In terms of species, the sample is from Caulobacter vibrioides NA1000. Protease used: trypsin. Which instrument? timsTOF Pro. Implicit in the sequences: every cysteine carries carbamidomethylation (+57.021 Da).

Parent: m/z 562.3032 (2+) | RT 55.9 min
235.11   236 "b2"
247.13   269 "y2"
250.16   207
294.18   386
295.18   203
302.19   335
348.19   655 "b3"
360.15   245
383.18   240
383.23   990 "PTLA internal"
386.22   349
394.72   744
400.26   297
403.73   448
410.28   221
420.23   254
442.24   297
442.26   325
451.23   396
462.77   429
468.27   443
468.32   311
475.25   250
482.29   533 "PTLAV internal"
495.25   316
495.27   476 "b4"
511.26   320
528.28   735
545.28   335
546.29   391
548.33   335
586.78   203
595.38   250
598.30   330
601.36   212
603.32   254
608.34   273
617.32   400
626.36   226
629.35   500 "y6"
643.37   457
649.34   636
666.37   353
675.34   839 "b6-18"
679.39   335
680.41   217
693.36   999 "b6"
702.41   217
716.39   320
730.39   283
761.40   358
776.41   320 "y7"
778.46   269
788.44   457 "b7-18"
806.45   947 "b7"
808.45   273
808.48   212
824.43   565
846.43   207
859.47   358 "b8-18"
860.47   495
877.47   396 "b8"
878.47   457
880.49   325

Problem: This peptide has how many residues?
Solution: 10 residues.

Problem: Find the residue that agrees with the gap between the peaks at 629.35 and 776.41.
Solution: The residue matching the gap of 147.06 is phenylalanine (F), residue mass 147.07.

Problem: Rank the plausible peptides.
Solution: YAIFPTLAVE
Confidence: confident, 99%

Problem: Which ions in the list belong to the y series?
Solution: y2, y6 and y7.

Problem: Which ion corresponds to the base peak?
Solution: The identity of the m/z 693.36 peak is b6: the first 6 residues (YAIFPT), charge 1+.

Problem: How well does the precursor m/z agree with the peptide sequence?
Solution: Theory gives m/z 562.3053; the error is then -3.8 ppm.